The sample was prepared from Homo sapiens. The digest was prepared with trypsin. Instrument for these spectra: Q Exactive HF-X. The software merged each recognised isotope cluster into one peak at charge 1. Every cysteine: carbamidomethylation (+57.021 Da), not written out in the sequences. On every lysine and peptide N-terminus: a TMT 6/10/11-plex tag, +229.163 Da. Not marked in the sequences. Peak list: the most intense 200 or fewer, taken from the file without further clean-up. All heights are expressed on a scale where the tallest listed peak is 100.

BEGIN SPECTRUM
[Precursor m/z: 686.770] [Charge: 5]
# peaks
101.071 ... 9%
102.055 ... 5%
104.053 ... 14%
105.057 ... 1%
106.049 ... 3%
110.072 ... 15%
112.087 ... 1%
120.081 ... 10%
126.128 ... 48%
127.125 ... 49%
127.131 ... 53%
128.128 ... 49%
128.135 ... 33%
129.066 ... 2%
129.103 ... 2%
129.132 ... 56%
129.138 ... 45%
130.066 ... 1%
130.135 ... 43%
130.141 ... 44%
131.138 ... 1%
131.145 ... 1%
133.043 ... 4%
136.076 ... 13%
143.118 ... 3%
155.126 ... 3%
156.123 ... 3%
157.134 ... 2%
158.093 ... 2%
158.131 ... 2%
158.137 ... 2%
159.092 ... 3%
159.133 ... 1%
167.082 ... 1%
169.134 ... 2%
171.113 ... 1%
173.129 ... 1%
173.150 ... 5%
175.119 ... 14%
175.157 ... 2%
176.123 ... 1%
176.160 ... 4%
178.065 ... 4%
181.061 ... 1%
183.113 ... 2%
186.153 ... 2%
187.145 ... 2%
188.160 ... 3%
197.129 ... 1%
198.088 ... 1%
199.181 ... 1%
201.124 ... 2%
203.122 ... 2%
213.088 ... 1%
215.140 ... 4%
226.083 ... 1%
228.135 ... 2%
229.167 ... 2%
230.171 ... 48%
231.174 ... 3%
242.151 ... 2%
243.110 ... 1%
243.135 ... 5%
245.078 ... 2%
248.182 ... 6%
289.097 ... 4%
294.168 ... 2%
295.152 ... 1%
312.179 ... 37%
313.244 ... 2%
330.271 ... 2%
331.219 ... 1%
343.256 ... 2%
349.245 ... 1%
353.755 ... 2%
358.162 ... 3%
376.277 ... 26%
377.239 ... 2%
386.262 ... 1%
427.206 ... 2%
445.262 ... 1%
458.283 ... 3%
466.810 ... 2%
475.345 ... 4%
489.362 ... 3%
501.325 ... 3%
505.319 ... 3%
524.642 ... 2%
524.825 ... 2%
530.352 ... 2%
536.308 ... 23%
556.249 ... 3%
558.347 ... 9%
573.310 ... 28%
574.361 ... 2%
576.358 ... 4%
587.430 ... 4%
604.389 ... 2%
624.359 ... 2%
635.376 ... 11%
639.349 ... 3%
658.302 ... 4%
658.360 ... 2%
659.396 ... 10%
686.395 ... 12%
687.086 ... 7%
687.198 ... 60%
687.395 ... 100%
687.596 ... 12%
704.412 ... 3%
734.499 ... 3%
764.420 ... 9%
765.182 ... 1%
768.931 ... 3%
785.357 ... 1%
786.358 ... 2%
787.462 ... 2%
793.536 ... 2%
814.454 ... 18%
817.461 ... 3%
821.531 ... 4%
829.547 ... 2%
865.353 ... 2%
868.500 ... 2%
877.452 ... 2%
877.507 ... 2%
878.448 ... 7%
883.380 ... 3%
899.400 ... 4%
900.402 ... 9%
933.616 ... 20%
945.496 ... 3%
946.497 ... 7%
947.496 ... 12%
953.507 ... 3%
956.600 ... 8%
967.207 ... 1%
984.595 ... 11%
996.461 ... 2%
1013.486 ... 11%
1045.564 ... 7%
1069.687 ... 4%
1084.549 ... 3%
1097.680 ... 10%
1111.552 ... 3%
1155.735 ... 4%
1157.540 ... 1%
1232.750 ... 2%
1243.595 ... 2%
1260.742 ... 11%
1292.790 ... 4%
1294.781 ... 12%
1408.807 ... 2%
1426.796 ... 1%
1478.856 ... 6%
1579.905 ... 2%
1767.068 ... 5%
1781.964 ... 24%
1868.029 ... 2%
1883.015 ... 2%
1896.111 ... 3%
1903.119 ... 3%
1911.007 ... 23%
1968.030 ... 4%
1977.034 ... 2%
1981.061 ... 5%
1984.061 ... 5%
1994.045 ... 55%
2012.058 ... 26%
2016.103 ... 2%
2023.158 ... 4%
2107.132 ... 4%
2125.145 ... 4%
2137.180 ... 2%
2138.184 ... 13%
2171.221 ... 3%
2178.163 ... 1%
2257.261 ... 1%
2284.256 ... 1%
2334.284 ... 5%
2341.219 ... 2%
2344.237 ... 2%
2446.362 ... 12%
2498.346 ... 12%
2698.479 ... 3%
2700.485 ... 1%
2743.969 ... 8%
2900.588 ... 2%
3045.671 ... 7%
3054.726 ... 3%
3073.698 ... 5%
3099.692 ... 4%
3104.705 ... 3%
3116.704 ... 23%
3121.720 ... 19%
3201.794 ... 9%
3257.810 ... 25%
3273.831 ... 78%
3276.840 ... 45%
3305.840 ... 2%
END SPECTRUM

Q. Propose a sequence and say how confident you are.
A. KPFPINHGETSDETLLEDAIEVCK 98%

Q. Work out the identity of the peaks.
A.
129.13 tag reporter
1994.05 b14-H2O
127.13 tag reporter
127.13 tag reporter
128.13 tag reporter
126.13 tag reporter
230.17 whole tag
129.14 tag reporter
130.14 tag reporter
130.14 tag reporter
128.14 tag reporter
376.28 y1
2012.06 b14
1781.96 b12
536.31 y2
1911.01 b13
110.07 Imm-H
947.50 b13-NH3 2+
635.38 y3
120.08 Imm-F
764.42 y4
1045.56 y7-H2O
1478.86 b9
1984.06 a14
102.06 Imm-E
587.43 b1
2107.13 b15-H2O
133.04 Imm-C(cam)
2125.15 b15
1155.74 b6
1292.79 b7
358.16 int. LED
231.17 whole tag M+1
1579.91 b10
1883.02 a13
877.51 y5
131.14 tag reporter
131.15 tag reporter